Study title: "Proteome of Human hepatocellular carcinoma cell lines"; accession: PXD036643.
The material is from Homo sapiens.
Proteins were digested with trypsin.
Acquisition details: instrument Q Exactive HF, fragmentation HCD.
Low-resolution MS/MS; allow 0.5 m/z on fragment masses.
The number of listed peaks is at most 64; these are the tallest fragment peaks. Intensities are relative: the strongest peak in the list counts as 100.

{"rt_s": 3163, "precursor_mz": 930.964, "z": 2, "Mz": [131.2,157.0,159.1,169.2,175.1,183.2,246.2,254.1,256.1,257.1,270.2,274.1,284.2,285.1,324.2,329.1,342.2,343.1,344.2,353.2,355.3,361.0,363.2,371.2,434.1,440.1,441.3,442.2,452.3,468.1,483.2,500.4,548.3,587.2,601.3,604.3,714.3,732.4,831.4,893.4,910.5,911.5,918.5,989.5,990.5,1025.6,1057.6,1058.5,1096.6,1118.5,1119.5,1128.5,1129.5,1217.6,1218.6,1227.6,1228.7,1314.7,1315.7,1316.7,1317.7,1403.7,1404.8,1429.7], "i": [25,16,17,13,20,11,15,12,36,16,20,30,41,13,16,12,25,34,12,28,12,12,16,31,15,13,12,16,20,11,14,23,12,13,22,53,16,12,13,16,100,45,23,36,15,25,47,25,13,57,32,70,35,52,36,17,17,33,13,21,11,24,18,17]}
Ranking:
- LC(cam)SADSVAFPVLTHSTR	99%
Elemental formula: C80H129N23O26S
Calculated mass: 1859.9200 Da
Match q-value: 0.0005
Taxon: Homo sapiens
Observed mass: 1859.913 Da
Annotation: 910.5 = y8; 1128.5 = y10; 1057.6 = y9; 911.5 = y8 M+1; 256.1 = b2-H2O; 1129.5 = y10 M+1; 343.1 = b3-H2O; 1314.7 = y12; 274.1 = b2; 1058.5 = y9 M+1; 500.4 = y4; 601.3 = y5; 175.1 = y1; 1429.7 = y13; 1227.6 = y11; 157.0 = y1-H2O; 893.4 = y8-NH3; 363.2 = y3; 714.3 = y6; 246.2 = a2; 483.2 = y4-NH3; 1315.7 = y12 M+1; 361.0 = b3